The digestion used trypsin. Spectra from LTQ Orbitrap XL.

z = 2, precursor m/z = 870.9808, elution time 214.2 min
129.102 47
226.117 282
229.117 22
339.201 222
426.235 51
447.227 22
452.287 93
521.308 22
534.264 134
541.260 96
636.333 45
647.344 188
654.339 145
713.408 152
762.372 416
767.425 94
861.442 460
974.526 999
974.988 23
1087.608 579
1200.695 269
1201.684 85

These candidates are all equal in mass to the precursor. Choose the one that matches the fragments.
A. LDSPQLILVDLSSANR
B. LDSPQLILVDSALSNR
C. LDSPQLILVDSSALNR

LDSPQLILVDLSSANR, listed as A.

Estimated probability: 0.99
Peak assignments:
- 226.117: internal PQ
- 229.117: b2
- 339.201: internal PQL
- 426.235: internal SPQL
- 447.227: y4
- 452.287: internal PQLI
- 534.264: y5
- 541.260: b5
- 636.333: b6-H2O
- 647.344: y6
- 654.339: b6
- 713.408: y13^2
- 762.372: y7
- 767.425: b7
- 861.442: y8
- 974.526: y9
- 1087.608: y10
- 1200.695: y11